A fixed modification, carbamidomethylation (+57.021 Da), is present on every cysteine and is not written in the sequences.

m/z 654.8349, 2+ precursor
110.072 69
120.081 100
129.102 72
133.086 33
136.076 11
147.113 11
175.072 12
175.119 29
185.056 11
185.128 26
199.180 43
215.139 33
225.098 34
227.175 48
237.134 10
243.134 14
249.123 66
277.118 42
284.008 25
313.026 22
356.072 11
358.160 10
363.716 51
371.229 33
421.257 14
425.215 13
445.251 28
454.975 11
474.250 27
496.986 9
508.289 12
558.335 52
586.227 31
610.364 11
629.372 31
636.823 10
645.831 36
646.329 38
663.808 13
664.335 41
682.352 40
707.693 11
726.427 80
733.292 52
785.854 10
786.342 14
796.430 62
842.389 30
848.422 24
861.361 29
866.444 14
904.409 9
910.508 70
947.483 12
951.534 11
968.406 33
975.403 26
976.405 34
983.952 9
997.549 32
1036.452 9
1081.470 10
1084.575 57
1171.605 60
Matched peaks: 175.119 y1 | 445.251 y4 | 558.335 y5 | 629.372 y6 | 726.427 y7 | 363.716 y7++ | 910.508 y9 | 997.549 y10 | 1084.575 y11 | 1171.605 y12 | 225.098 b2 | 796.430 y8-NH3 | 645.831 prec-H2O++ | 110.072 immonium H | 646.329 prec-H2O++ isotope
Top candidate: HSSSPSPALNGVR - 0.99
Mods: none
Calculated mass: 1307.6582 Da
Bond coverage: 9 of 12
Protein: Suppressor of cytokine signaling 6 (SOCS6, O14544)

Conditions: Taxon: Homo sapiens. Peptides were fragmented with HCD.